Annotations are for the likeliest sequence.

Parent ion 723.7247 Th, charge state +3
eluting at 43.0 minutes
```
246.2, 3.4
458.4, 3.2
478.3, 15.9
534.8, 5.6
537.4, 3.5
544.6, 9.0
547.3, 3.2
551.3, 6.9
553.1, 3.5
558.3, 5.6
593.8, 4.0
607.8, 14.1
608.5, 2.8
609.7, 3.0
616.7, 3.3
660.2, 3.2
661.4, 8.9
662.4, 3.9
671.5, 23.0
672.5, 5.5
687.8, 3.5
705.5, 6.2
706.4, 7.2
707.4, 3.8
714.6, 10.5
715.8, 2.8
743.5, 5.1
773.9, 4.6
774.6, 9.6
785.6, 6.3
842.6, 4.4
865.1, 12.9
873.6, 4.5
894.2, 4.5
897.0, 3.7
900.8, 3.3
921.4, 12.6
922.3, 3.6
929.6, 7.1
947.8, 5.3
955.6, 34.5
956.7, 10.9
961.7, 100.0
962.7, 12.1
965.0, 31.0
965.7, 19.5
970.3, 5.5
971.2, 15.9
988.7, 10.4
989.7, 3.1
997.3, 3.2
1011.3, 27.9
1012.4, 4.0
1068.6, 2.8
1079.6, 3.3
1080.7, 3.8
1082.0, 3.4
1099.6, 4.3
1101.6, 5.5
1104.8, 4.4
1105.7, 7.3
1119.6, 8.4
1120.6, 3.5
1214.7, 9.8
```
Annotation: 478.3 = y8++; 534.8 = y9++; 547.3 = y4; 551.3 = b10++; 607.8 = b11++; 743.5 = y6; 865.1 = y15++; 921.4 = y16++; 955.6 = y8; 956.7 = y8 isotope; 971.2 = y17++; 988.7 = b9; 989.7 = b9 isotope; 1068.6 = y9; 1101.6 = b10; 1214.7 = b11
Sequence: VEVIGC(cam)SRSLLPDPVE(cam)TLK (70%); alternatively something unlisted (30%)

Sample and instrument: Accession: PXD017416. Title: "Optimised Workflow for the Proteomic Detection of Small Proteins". Sample from Bacillus subtilis subsp. subtilis str. 168. Recorded for this sample: strain: 168 trp+; material: cells (intracellular proteins); extract: Lys-C digest; method: LTQ Orbitrap Elite, CID. Spectra were acquired by CID fragmentation. Low-resolution MS/MS; allow 0.5 m/z on fragment masses.